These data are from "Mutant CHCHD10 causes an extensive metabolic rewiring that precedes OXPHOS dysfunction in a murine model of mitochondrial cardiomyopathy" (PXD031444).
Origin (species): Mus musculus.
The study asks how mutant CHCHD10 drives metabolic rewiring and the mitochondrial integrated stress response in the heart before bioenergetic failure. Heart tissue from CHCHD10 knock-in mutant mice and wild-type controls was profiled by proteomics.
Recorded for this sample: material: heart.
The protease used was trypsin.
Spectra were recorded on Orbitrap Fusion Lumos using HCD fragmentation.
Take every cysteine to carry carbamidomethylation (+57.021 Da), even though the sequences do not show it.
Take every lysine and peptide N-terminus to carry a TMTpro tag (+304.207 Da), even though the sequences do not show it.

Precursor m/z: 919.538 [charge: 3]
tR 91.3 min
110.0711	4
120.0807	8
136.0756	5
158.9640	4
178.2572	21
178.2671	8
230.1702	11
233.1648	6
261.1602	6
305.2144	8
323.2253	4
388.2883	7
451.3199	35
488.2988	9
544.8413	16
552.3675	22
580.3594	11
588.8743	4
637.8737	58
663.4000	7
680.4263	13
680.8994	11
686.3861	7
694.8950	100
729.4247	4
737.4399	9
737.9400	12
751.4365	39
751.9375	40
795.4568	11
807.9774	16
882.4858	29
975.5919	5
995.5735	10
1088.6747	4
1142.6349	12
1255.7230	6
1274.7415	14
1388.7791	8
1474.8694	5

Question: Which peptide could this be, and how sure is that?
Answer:
1) RQATTIIADNIIFLSDQTK - high, 90%

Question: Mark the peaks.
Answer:
120.0807 imm. F
233.1648 int. IF-CO
261.1602 int. IF
305.2144 whole tag
451.3199 y1
488.2988 b6^2
544.8413 b7^2
552.3675 y2
580.3594 b8^2
637.8737 b9^2
663.4000 y3-NH3
680.4263 y3
686.3861 b10-NH3^2
694.8950 b10^2
751.4365 b11^2
751.9375 b11^2+i
795.4568 y4
807.9774 b12^2
882.4858 y5
975.5919 b6
995.5735 y6
1088.6747 b7
1142.6349 y7
1255.7230 y8
1274.7415 b9
1388.7791 b10

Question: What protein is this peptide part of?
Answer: Single-stranded DNA-binding protein (Ssbp1, Q8R2K3), residues 127 to 145.

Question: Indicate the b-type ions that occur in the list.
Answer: b6, b7, b8, b9, b10, b11 and b12.

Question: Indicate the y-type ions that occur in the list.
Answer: y1, y2, y3, y4, y5, y6, y7 and y8.